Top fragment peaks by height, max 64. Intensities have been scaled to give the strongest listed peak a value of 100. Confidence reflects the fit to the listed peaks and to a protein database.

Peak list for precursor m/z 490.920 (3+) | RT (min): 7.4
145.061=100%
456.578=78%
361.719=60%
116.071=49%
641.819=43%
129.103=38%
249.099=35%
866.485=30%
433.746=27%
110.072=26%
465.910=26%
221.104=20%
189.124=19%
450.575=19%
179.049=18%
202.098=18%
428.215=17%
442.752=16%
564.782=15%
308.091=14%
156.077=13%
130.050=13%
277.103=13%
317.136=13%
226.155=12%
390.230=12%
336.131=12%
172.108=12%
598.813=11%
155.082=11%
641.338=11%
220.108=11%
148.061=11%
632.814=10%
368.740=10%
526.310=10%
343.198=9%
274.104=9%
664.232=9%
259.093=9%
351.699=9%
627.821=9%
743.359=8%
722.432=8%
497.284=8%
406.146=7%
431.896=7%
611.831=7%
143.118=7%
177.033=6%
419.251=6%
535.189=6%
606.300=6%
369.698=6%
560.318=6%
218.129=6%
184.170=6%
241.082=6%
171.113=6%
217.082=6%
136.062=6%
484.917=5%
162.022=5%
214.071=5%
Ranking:
1. (pyro)-QHSKAAHKQEPGLG: 90%
Chemical formula: C63H99N21O20 | Calculated monoisotopic mass: 1469.7375 Da | Explained intensity: 21% | Bond coverage: 6 of 13 | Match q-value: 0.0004 | Protein match: Medium-chain specific acyl-CoA dehydrogenase, mitochondrial (Acadm, P45952) | Position in protein: 23-36 | Observed mass: 1469.738 Da
Peak annotations:
| m/z | ion |
|---|---|
| 110.07 | imm H |
| 171.11 | y2-H2O |
| 189.12 | y2 |
| 221.10 | a2 |
| 249.10 | b2 |
| 336.13 | b3 |
| 343.20 | y4 |
| 484.92 | precursor-H2O+++ |
| 564.78 | b10++ |
| 606.30 | b6 |
| 611.83 | y12++ |
| 632.81 | b12-H2O++ |
| 641.82 | b12++ |
| 743.36 | b7 |

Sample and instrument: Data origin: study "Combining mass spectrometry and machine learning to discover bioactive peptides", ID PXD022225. Sample organism: Mus musculus. Digestion protocol: none (no protease). Method used for fragmentation: HCD.